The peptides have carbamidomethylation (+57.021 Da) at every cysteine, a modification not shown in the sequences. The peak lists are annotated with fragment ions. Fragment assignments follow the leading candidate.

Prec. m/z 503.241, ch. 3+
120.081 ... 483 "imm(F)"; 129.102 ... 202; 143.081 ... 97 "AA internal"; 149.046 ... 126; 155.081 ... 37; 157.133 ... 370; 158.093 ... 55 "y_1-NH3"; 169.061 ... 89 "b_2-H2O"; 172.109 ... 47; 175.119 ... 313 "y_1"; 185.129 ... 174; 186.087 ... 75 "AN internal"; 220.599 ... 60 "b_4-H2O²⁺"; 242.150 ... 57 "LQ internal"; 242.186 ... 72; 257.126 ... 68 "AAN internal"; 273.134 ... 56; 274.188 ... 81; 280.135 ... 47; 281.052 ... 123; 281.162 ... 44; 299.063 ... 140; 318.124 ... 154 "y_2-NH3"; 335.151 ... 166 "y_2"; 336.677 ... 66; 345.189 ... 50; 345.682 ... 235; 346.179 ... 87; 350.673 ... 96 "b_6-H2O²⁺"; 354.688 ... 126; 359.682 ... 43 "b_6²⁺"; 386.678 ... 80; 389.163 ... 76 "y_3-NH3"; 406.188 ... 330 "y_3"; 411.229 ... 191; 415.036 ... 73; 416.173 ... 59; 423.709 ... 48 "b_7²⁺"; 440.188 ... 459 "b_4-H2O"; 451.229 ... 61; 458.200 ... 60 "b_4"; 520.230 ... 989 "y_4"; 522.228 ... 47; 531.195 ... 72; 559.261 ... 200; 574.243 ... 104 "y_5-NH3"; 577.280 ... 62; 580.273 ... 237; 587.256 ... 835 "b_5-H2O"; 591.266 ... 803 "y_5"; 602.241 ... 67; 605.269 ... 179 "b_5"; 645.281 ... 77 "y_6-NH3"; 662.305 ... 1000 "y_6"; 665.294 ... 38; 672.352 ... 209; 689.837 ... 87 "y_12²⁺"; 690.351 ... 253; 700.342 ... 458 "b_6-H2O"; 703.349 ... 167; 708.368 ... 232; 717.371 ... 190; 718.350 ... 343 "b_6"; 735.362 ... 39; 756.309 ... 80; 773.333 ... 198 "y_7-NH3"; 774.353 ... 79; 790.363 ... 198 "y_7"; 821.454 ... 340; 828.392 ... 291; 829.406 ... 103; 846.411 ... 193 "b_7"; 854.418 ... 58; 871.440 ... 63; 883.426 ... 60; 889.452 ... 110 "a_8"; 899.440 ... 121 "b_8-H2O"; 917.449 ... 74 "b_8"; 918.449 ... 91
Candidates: {"EGDRFLQAANACR": "99%"}
Modifications: only the fixed ones; Calculated mass: 1506.6998 Da; Matched intensity: 61%; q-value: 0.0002; Stretches of unproven order: G2-R4

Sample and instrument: The proteins underwent trypsin digestion. The mass spectrometer was Q Exactive HF.